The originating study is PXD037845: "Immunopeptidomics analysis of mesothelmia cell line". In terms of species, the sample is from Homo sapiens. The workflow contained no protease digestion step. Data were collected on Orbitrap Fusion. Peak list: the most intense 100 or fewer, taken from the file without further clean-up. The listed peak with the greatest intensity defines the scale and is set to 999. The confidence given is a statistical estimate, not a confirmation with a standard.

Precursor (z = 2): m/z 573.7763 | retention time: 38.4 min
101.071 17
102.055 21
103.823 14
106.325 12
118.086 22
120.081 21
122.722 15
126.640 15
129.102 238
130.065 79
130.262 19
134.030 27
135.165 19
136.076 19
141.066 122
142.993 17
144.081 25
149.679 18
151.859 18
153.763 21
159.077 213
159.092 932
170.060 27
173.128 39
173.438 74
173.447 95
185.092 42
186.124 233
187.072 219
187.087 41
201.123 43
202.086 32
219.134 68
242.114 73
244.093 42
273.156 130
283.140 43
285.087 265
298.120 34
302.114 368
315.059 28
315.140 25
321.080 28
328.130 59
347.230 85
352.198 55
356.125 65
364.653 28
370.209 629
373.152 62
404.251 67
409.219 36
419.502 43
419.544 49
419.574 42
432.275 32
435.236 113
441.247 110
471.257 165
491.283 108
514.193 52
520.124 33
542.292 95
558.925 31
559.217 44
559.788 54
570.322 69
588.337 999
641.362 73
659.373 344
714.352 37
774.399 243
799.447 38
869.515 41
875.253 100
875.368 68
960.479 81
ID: GEWDAPSGKTV
Match confidence: firm, 99%
Other possibilities: none found
Mods: none
Chemical formula: C50H75N13O18
Calculated mass: 1145.5353 Da
Share of listed intensity explained: 67%
Bonds covered: 9 of 10
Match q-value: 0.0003
Taxon: Homo sapiens
Precursor neutral mass: 1145.538 Da
Peak labels:
mz,ion
588.337,y6+
159.092,imm W
370.209,internal PSGK
302.114,internal WD
659.373,y7+
774.399,y8+
186.124,internal GK
187.072,b2+
159.077,a2+
471.257,internal PSGKT
273.156,internal SGK
491.283,y5+
347.230,y3+
960.479,y9+
641.362,y7-H2O+
242.114,internal PSG
570.322,y6-H2O+
219.134,y2+
404.251,y4+
373.152,b3+
559.217,b5+
201.123,y2-H2O+
185.092,internal PS
118.086,y1+
102.055,imm E